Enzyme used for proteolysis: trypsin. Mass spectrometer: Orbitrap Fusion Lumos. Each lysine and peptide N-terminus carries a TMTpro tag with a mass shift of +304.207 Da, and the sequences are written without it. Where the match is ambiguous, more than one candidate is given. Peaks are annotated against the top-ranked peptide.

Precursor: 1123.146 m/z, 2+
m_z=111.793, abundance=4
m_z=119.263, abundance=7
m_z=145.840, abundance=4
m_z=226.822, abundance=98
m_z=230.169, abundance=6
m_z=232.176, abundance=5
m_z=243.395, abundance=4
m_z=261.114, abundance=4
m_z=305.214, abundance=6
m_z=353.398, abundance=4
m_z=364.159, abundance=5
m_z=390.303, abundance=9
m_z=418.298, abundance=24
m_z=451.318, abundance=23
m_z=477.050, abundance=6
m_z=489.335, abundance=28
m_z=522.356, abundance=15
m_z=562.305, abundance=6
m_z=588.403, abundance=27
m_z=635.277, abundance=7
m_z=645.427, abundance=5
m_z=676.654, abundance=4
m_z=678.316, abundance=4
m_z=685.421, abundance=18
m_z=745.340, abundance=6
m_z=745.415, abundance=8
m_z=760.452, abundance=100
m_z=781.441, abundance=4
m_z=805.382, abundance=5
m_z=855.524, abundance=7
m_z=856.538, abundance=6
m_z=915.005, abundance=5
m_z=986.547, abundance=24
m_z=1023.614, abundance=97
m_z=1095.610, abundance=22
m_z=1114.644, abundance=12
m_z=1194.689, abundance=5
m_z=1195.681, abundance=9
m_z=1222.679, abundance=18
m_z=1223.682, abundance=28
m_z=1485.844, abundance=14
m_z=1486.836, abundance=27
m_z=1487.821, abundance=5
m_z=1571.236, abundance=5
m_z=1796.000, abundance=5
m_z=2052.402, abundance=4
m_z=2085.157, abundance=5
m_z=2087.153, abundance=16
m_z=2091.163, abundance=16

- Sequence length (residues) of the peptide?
  The peptide has 16 residues.

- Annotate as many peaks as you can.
  - y1 +K, 451.32
- y2 +A, 522.36
- y3 +Y, 685.42
- y5 +GI, 855.52
- y7 +PA, 1023.61
- y11, 1485.84
- b1 +L, 418.30
- b2 +A, 489.34
- b3 +V, 588.40
- b4 +G, 645.43
- b5 +D, 760.45
- b7 +PE, 986.55
- b8^2 +H, 562.31
- b9 +V, 1222.68
- a1, 390.30
- int PEH, 364.16
- intact tag, 305.21
- b9 M+1, 1223.68

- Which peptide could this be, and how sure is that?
  LAVGDPEHVPAGIYAK, almost certain

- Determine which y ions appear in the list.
  y1, y2, y3, y5, y7 and y11.